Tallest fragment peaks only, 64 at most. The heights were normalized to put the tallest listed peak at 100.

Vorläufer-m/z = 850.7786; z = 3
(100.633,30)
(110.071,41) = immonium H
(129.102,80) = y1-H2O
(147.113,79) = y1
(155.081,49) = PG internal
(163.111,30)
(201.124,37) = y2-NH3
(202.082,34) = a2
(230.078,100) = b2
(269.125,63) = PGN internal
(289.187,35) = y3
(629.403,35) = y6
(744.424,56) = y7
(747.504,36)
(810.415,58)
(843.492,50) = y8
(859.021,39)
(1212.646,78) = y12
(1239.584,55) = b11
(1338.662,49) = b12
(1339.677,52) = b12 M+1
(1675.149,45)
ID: DNTPAVIHYEVVPGNTVDIQVAAK
Confidence: 90%
Modified residues: none | Monoisotopic mass: 2549.3126 Da | Cleavages seen: 8 of 23 | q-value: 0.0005 | Source protein: Fumarate hydratase class I (fumA, Q0K8Q6) | Position in protein: 127-150 | Residues the ladder does not order: D1-N2, T3-V11, P13-T16, I19-V21

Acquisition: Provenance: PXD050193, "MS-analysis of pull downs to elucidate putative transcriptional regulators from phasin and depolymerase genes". The sample comes from Cupriavidus necator H16. Experimental condition: strain: Re2058/pCB113 (derived from H16); material: promoter pull-down eluate from crude protein extract; medium: mineral salts medium with canola oil and urea; treatment: promoter DNA pull-down. Proteins were cut into peptides with trypsin. Measured on Q Exactive HF. These are deconvoluted peaks, so an ion of higher charge, the precursor included, can appear at its 1+ m/z.